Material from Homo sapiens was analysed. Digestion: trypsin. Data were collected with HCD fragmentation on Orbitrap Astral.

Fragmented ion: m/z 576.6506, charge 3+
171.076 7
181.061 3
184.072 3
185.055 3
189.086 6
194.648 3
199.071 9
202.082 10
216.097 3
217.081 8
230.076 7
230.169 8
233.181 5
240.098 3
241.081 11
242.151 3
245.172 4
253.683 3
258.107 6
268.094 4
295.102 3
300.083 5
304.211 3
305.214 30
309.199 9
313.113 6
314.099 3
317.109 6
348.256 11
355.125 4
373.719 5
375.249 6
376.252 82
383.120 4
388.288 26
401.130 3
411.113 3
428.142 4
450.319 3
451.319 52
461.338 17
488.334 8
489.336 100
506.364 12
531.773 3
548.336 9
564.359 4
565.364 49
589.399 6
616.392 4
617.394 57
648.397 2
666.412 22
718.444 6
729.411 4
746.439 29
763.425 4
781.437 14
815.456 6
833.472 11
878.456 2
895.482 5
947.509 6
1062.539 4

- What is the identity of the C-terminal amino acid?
  Lysine, written K.

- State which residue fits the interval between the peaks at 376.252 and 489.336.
  That is a gap of 113.084, so it matches leucine or isoleucine (L/I) (residue mass 113.084).

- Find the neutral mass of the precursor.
  It comes to 1726.930 Da, via (m/z − 1.00728) × 3.

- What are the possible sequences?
  [TMTpro]-AIQESNDTNK[TMTpro]
Chance of being right: 0.99

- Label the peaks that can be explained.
  451.319 y1, 565.364 y2, 666.412 y3, 781.437 y4, 895.482 y5, 376.252 b1, 489.336 b2, 617.394 b3, 746.439 b4, 833.472 b5, 947.509 b6, 1062.539 b7, 548.336 y2-NH3, 648.397 y3-H2O, 763.425 y4-H2O, 878.456 y5-NH3, 729.411 b4-NH3, 815.456 b5-H2O, 348.256 a1, 461.338 a2, 589.399 a3, 718.444 a4, 184.072 int(SN-H2O), 189.086 int(ES-CO), 199.071 int(ES-H2O), 202.082 int(SN), 216.097 int(TN), 217.081 int(ES), 230.076 int(ND), 240.098 int(QE-H2O), 242.151 int(IQ), 258.107 int(QE), 317.109 int(SND), 305.214 whole tag

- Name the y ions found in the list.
  y1, y2, y3, y4 and y5.

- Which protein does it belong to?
  UPF0729 protein C18orf32 (C18orf32, Q8TCD1), residues 40 to 49.

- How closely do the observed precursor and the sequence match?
  Since the calculated m/z is 576.6522, the error works out to -2.7 ppm.